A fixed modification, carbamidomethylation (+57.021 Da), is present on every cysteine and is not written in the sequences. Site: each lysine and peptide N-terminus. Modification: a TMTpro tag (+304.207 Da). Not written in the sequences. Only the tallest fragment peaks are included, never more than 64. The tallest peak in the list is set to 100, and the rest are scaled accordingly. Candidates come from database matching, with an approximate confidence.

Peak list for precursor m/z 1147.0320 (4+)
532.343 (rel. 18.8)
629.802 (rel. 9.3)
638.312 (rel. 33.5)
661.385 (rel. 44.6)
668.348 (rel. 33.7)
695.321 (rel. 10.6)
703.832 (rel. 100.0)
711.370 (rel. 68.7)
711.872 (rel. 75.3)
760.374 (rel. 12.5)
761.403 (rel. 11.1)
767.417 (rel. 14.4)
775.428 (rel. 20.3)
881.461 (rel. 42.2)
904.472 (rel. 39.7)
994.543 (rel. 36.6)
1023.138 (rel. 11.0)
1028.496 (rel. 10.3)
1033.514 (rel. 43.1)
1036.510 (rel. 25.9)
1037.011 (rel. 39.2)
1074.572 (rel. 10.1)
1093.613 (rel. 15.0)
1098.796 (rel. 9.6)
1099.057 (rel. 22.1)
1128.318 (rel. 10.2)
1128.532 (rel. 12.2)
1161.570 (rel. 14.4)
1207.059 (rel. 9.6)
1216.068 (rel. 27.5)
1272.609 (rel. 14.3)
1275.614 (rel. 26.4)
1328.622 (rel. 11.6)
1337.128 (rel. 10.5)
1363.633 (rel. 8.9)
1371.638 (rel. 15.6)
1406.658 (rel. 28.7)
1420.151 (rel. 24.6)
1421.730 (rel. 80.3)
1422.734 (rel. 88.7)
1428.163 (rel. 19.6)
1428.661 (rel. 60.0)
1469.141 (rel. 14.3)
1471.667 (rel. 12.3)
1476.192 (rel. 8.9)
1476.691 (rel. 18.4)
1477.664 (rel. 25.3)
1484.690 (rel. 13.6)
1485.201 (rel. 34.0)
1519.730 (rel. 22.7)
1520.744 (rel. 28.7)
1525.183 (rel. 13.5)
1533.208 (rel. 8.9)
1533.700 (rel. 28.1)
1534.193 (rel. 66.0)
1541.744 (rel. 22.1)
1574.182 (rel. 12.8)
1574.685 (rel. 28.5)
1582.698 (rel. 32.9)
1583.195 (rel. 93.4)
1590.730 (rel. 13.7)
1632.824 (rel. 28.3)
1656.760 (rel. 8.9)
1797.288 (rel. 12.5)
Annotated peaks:
668.348 → y5
767.417 → y6 +V
881.461 → y7 +N
994.543 → y8 +I
1093.613 → y9 +V
1421.730 → y12 +PCA
711.370 → y12++
1036.510 → y18++
1533.700 → y26++
532.343 → b2 +NI
661.385 → b3 +E
775.428 → b4 +N
904.472 → b5 +E
1033.514 → b6 +E
1161.570 → b7 +Q
1275.614 → b8 +N
1406.658 → b9 +M
1519.730 → b10 +L
1632.824 → b11 +I
1582.698 → b24++
1207.059 → y21-NH3++
1428.163 → y25-H3PO4++
1525.183 → y26-NH3++
1574.182 → b24-NH3++
711.872 → y12++ iso1
1037.011 → y18++ iso1
1422.734 → y12 iso1
1428.661 → y25-H3PO4++ iso1
1520.744 → b10 iso1
1534.193 → y26++ iso1
1574.685 → b24-NH3++ iso1
1583.195 → b24++ iso1
Peptide: NIENEEQNMLINS[Phospho]EIENDGNHNEVPCAVINVHENIR
Conf.: 99%
Modifications: phosphorylation on S13
Chemical formula: C180[13C]7H300N55[15N]2O71PS2
Precursor error: +0.4 ppm
Intensity explained: 68%
Bonds covered: 17 of 35
Organism: Plasmodium falciparum

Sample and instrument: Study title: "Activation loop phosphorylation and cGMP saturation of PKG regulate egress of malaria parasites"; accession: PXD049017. Source organism: Plasmodium falciparum 3D7. Saponin-lysed schizonts, urea extraction, LysC/trypsin digestion, TMTpro 18-plex labelling, SMOAC (TiO2 and Fe-NTA) phosphopeptide enrichment, high-pH reversed-phase fractionation; nanoLC on 50 cm EASY-Spray column, Orbitrap DDA with HCD MS2 and SPS MS3. The sample: strain: 3D7; material: schizonts; treatment: compound 2 for 2 h then washout for 15 min; extract: phosphopeptides (SMOAC TiO2 and Fe-NTA), high pH reversed-phase fraction; tmt mix: PKG-GFP control, pkg T695A and pkg T695E lines (rapamycin treated), 3 biological x 2 technical replicates; fraction: 4. Peptides were produced with trypsin as the protease. The fragmentation method was CID, and the measurements were made on Orbitrap Eclipse.